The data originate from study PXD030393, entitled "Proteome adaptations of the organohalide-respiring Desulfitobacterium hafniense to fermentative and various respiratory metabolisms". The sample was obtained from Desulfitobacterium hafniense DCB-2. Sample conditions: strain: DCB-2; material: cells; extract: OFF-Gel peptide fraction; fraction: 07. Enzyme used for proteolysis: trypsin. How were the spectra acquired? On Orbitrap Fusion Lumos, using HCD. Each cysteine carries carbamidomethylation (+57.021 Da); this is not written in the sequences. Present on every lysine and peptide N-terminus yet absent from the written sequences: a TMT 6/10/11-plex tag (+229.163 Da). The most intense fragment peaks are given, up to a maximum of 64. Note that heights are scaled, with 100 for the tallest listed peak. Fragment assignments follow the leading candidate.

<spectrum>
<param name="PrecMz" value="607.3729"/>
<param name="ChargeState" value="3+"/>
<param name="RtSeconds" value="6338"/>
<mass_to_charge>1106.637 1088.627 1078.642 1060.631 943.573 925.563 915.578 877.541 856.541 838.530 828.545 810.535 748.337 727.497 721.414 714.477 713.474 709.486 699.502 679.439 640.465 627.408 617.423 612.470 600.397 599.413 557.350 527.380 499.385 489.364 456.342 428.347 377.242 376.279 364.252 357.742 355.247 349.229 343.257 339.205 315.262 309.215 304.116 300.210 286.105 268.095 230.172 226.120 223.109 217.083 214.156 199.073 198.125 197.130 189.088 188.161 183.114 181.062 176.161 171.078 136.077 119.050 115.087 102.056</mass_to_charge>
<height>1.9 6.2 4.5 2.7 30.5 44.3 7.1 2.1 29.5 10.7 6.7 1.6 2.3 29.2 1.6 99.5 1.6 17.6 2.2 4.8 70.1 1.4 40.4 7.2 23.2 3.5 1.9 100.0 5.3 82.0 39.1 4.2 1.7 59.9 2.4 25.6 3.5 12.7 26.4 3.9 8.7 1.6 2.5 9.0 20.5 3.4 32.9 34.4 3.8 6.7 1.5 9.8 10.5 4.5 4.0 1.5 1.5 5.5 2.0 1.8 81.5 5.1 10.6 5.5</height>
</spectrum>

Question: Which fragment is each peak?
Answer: imm. E (102.056) | imm. Y (136.077) | int SE-CO (189.088) | int PQ-CO (198.125) | int SE-H2O (199.073) | int SE (217.083) | int PQ (226.120) | whole tag (230.172) | int SES-H2O (286.105) | int SES (304.116) | y3++ (309.215) | a1+ (315.262) | int PQL (339.205) | b1+ (343.257) | y4-NH3++ (349.229) | y4++ (357.742) | y1+ (376.279) | a2+ (428.347) | b2+ (456.342) | y2+ (489.364) | a3+ (499.385) | b3+ (527.380) | y3-H2O+ (599.413) | y3-NH3+ (600.397) | a4+ (612.470) | y3+ (617.423) | b4+ (640.465) | a5+ (699.502) | b5-H2O+ (709.486) | y4+ (714.477) | b5+ (727.497) | a6+ (828.545) | b6-H2O+ (838.530) | b6+ (856.541) | y5+ (877.541) | a7+ (915.578) | b7-H2O+ (925.563) | b7+ (943.573) | a8+ (1078.642) | b8-H2O+ (1088.627) | b8+ (1106.637)

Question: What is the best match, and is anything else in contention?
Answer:
- LLAISESYPQLK, almost certain

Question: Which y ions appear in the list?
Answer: y1, y2, y3, y4 and y5.

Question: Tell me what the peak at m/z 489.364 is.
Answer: Assignment for m/z 489.364: y2+, i.e. the last 2 residues (LK), charge 1+.